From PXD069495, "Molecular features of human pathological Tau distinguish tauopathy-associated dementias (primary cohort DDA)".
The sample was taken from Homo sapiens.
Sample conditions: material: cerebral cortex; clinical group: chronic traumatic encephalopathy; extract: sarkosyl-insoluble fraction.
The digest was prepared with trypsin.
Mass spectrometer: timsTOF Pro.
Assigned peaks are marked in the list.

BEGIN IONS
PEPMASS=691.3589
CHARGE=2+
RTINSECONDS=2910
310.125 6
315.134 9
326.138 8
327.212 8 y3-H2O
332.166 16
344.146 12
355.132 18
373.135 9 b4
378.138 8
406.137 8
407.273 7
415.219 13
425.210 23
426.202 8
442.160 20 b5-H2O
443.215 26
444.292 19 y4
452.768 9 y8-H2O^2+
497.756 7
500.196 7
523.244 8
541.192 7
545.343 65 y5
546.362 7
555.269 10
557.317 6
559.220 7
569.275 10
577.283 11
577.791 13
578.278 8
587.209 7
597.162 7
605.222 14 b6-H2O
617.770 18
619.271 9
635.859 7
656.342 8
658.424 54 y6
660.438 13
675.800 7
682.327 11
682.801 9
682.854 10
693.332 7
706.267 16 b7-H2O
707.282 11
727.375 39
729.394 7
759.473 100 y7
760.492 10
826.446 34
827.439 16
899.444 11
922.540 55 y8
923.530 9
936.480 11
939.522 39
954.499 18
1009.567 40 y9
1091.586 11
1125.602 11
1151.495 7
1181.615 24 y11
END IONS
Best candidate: EAGDSYTLTVVAR
Match probability: 0.99
Modified residues: none | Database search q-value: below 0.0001 | From protein: Protocadherin-10 (PCDH10, Q9P2E7) | Position in protein: 424-436 | Neutral mass: 1380.703 Da | Order not fixed by the main ion series: E1-A2, G3-D4, V10-R13